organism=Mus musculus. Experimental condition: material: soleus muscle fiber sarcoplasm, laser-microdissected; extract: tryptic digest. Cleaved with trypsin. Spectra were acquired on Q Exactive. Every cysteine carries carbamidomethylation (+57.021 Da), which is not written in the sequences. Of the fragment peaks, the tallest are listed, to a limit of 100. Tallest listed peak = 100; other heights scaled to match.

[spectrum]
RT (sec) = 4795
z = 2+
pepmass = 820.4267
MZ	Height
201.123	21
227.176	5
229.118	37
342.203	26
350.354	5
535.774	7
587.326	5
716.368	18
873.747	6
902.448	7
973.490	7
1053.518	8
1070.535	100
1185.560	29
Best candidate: DLLLDPAWEK(fo)QQR
How sure: 85%
Competing matches: another sequence or form (15%)
PTMs: formylation on K10
Chemical formula: C73H114N20O23
Error: +1.4 ppm
Bonds covered: 8 of 12
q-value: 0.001
Peak labels: 201.123 (a2); 227.176 (LL internal); 229.118 (b2); 342.203 (b3); 535.774 (y8 2+); 587.326 (y4); 716.368 (y5); 902.448 (y6); 973.490 (y7); 1053.518 (b9); 1070.535 (y8); 1185.560 (y9)